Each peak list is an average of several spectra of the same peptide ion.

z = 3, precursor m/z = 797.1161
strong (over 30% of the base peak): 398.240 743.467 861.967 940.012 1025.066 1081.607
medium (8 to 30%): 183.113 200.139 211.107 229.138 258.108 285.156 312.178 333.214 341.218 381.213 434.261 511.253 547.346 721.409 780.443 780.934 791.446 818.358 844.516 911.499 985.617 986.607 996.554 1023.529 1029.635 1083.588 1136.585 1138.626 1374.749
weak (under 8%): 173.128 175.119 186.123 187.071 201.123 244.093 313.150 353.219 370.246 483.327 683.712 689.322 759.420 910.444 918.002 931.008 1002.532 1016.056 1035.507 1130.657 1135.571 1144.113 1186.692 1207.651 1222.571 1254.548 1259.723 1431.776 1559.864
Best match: INLGIGVYK(cam)DETGKTPVLTSVK, tentative, 55%; else INLGIGVYKD(cam)ETGKTPVLTSVK, doubtful, 35%; else INLGIGVYKDE(cam)TGKTPVLTSVK, doubtful, 5%
Same sequence; the site is what is uncertain.
Source protein: Aspartate aminotransferase (aspC, P00509)
Location: 29-50
Protein's organism: Escherichia coli
Peaks accounted for for the leading candidate: y_17^2 940.01, y_19^2 1025.07, y_7 743.47, y_20^2 1081.61, b_4 398.24, y_15^2 861.97, a_2 200.14, y_18^2 996.55, int(NLG) 285.16, y_8 844.52, b_4-NH3 381.21, b_2-NH3 211.11, y_21^2 1138.63, b_3 341.22, y_20^3 721.41, y_4 434.26, y_16^2 911.50, y_14^2 isotope 780.93, y_14^2 780.44, y_13 1374.75, y_5 547.35, y_3 333.21, p-NH3^3 791.45, y_10 1029.64, y_21^3 759.42, int(GK) 186.12, y_17-H2O^2 931.01, y_19-H2O^2 1016.06, y_12 1259.72, y_19^3 683.71, y_14 1559.86, a_4 370.25

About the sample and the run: This sample is of Escherichia coli origin. Frag. method: HCD.